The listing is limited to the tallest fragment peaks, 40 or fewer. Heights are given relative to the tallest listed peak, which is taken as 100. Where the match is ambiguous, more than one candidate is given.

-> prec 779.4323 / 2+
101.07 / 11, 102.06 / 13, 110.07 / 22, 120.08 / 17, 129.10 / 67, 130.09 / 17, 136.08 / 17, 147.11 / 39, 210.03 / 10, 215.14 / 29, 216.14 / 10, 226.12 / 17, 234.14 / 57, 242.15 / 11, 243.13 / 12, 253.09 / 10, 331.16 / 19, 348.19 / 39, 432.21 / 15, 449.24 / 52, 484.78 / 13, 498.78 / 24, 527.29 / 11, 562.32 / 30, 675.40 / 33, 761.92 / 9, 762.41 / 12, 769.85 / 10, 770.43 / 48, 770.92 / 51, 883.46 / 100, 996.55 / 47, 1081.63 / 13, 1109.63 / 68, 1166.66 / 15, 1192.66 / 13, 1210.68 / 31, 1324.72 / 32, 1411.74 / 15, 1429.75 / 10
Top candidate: LQERLQDILTNSK
ID confidence: near certain
PTMs: none
Calculated mass: 1556.8522 Da
Intensity explained: 82%
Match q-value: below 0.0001
Source protein: GRIP1-associated protein 1 (GRIPAP1, Q4V328)
Order not fixed by the main ion series: L1-Q2, E3-R4, L5-D7
Ions assigned:
  101.07 Imm-Q
  102.06 Imm-E
  129.10 y1-H2O
  130.09 y1-NH3
  147.11 y1
  215.14 int. LT
  216.14 y2-H2O
  234.14 y2
  242.15 b2
  331.16 y3-NH3
  348.19 y3
  432.21 y4-NH3
  449.24 y4
  498.78 b8 2+
  527.29 b4
  562.32 y5
  675.40 y6
  770.43 parent-H2O 2+
  770.92 parent-NH3 2+
  883.46 b7
  996.55 b8
  1081.63 a9
  1109.63 b9
  1192.66 b10-H2O
  1210.68 b10
  1324.72 b11

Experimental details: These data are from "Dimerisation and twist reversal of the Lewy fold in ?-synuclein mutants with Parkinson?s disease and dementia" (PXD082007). The sample analysed here came from Homo sapiens. Sample details: material: brain; extract: sarkosyl-insoluble fraction; clinical group: Parkinson's disease; method: label-free LC-MS/MS, Q Exactive Plus. Proteins were proteolysed with trypsin. Acquired with HCD fragmentation.